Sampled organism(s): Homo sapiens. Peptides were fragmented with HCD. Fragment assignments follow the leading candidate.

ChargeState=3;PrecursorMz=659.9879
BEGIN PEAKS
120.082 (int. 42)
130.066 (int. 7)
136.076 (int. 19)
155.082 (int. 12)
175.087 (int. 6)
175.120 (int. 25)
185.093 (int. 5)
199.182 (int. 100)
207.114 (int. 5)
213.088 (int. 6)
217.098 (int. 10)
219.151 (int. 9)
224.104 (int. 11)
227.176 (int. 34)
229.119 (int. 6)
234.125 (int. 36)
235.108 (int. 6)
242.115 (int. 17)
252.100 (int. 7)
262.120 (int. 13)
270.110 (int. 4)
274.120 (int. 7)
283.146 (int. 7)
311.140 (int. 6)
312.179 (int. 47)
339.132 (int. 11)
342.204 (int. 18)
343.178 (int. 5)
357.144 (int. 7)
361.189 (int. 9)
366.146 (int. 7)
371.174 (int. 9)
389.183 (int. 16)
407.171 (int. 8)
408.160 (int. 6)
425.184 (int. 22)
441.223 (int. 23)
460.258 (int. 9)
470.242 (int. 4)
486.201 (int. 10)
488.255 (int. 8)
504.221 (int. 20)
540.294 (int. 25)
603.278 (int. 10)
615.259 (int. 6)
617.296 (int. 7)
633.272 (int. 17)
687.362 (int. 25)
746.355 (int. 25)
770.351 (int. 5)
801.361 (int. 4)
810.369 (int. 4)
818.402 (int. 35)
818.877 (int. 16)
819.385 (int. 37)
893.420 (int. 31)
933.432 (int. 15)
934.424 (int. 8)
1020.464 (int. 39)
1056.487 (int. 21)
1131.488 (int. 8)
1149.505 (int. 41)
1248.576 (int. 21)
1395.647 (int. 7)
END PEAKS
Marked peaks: {"175.120": "y1", "312.179": "y2", "441.223": "y3", "540.294": "y4", "687.362": "y5", "818.402": "y6", "933.432": "y7", "1020.464": "y8", "1149.505": "y9", "1248.576": "y10", "1395.647": "y11", "770.351": "y13++", "818.877": "y14++", "227.176": "b2", "342.204": "b3", "1131.488": "y9-H2O", "810.369": "y14-NH3++", "893.420": "b16-H2O++", "199.182": "a2", "155.082": "int PG", "185.093": "int DP-CO", "207.114": "int SF-CO", "213.088": "int DP", "217.098": "int SF-H2O", "224.104": "int PGS-H2O", "229.119": "int LD", "235.108": "int SF", "242.115": "int PGS", "270.110": "int DPG", "357.144": "int DPGS", "389.183": "int PGSF", "488.255": "int PGSFV", "617.296": "int PGSFVE", "120.082": "imm. F"}
Likeliest peptide: LLDPGSFVESDMFVEHR
Chance of being right: 99%
Alternative assignments: -
Mods: none
Molecular formula: C88H132N22O28S
Theoretical neutral mass: 1976.9302 Da
Protein's organism: Homo sapiens
Residues the ladder does not order: G5-S6